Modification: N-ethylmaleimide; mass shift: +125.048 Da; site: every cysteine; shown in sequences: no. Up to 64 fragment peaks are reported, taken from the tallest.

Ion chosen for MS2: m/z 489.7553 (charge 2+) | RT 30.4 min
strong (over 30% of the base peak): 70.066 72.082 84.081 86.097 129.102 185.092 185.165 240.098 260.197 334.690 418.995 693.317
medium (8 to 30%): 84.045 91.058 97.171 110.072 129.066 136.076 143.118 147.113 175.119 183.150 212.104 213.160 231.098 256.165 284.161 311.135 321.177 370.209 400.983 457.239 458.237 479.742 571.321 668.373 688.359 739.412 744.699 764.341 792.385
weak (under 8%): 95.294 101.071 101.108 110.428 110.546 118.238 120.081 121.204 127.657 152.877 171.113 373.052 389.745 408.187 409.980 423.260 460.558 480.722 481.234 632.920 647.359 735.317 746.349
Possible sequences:
1) (-17.03)-QQAPLHSSK	0.99
Modified residues: cyclisation to pyroglutamate on the N-terminus
Matched intensity: 37%
Cleavages seen: 6 of 8
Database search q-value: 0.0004
Source protein: Serine/threonine-protein kinase Wnk (Wnk, M9PGC5)
Protein positions: 258-266
Measured neutral mass: 977.496 Da
Order taken from the database: Q1-Q2
Peak identities: 70.07 is P immonium, 84.05 is a1+, 84.08 is K-NH3 immonium, 86.10 is L/I immonium, 101.07 is Q immonium, 101.11 is K immonium, 110.07 is H immonium, 129.10 is y1-H2O+, 147.11 is y1+, 212.10 is a2+, 240.10 is b2+, 311.14 is b3+, 321.18 is y3+, 334.69 is y6++, 370.21 is y7++, 408.19 is b4+, 458.24 is y4+, 571.32 is y5+, 668.37 is y6+, 739.41 is y7+

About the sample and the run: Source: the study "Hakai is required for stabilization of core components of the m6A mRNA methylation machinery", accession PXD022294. Sample source (organism): Drosophila melanogaster. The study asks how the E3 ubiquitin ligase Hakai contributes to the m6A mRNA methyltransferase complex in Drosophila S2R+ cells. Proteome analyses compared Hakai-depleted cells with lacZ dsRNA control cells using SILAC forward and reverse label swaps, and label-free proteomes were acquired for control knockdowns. Sample details: strain: S2R+; material: cells; genotype: control knockdown (lacZ dsRNA). Digestion enzyme: trypsin. Recorded with HCD fragmentation (instrument: Q Exactive Plus).